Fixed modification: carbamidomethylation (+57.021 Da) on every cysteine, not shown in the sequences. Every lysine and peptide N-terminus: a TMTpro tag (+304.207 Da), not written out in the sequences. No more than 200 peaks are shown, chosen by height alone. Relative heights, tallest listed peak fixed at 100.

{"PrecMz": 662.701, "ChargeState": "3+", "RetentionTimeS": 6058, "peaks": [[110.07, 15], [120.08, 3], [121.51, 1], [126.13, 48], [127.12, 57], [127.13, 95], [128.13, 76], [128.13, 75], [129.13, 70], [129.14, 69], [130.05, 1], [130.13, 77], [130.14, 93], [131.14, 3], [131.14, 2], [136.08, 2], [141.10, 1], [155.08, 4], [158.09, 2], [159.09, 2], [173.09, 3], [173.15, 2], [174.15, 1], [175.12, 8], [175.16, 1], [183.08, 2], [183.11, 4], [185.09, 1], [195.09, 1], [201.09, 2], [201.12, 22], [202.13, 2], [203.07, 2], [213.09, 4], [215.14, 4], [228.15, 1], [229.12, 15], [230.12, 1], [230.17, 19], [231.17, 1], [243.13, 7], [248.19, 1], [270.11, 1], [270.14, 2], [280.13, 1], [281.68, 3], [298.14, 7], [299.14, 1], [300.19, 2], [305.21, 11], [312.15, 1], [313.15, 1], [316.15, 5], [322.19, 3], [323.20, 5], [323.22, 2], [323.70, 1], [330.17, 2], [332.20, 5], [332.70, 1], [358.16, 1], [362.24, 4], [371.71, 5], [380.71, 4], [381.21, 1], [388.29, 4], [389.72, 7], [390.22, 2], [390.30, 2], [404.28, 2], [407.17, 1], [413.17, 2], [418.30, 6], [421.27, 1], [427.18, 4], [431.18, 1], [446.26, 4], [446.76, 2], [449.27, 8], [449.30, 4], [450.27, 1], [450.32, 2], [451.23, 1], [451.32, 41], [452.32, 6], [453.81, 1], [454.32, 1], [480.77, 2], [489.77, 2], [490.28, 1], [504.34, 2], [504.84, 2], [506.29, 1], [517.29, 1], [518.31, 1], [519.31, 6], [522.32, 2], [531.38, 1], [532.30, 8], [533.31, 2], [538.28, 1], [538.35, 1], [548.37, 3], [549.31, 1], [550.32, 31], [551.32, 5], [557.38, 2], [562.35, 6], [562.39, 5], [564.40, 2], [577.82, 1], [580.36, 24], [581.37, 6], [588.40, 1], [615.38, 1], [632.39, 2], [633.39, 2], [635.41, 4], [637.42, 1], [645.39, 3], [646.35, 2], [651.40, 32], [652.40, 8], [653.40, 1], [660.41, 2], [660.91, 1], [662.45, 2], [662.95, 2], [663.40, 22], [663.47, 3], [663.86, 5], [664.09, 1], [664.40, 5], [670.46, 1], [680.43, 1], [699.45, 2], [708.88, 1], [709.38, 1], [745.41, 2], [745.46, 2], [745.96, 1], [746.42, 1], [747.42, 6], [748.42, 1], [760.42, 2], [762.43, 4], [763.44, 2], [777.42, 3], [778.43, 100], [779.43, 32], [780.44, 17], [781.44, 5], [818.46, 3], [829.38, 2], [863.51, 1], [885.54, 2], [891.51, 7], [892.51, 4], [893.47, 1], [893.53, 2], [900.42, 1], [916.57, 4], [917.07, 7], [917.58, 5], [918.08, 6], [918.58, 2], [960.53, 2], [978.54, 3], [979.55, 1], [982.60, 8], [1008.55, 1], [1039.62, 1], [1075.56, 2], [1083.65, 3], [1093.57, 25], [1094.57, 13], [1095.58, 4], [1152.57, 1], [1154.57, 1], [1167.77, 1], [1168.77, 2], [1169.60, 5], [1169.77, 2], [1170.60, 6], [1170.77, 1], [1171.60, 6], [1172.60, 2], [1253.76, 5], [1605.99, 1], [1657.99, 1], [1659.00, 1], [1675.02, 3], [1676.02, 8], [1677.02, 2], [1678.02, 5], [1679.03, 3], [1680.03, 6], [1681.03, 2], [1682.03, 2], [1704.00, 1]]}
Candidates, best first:
#1 GSTLDLSDLEAEK: 0.99
Mods: only the fixed ones | Elemental formula: C73[13C]14H146N16[15N]4O31 | Matched intensity: 76% | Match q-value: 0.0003 | Protein match: Stearoyl-CoA desaturase (SCD, O00767) | Protein's organism: Homo sapiens | Measured neutral mass: 1985.081 Da | Residues whose order the peaks leave open: L4-D5, L9-E10
Matched peaks: 126.13 reporter, 127.12 reporter, 127.13 reporter, 128.13 reporter, 128.13 reporter, 129.13 reporter, 129.14 reporter, 130.13 reporter, 130.14 reporter, 131.14 reporter, 131.14 reporter, 173.09 internal EA-28, 183.08 internal EA-18, 183.11 internal LS-18, 201.09 internal EA, 201.12 internal LS, 202.13 internal LS iso1, 203.07 internal SD, 215.14 internal TL, 229.12 internal LD, 230.12 internal LD iso1, 243.13 internal LE, 281.68 y2-18(2+), 298.14 internal DLS-18, 299.14 internal DLS-18 iso1, 305.21 cleaved tag, 312.15 internal TLD-18, 316.15 internal DLS, 330.17 internal TLD, 358.16 internal DLE, 362.24 b1, 421.27 a2, 431.18 internal DLSD, 449.27 b2, 450.27 b2 iso1, 451.32 y1, 452.32 y1 iso1, 522.32 a3, 532.30 b3-18, 533.31 b3-18 iso1, 550.32 b3, 551.32 b3 iso1, 562.35 y2-18, 580.36 y2, 581.37 y2 iso1, 633.39 y3-18, 645.39 b4-18, 651.40 y3, 652.40 y3 iso1, 653.40 y3 iso2, 760.42 b5-18, 762.43 y4-18, 763.44 y4-18 iso1, 778.43 b5, 779.43 b5 iso1, 780.44 b5 iso2, 781.44 b5 iso3, 863.51 a6, 891.51 b6, 892.51 b6 iso1, 893.53 y5, 960.53 b7-18, 978.54 b7, 979.55 b7 iso1, 1008.55 y6, 1075.56 b8-18, 1093.57 b8, 1094.57 b8 iso1, 1095.58 b8 iso2

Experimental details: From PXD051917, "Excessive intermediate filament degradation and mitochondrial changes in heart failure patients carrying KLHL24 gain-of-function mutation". Sample species: Homo sapiens. Digestion of the proteins employed trypsin. Fragmentation: HCD; instrument: Orbitrap Exploris 480.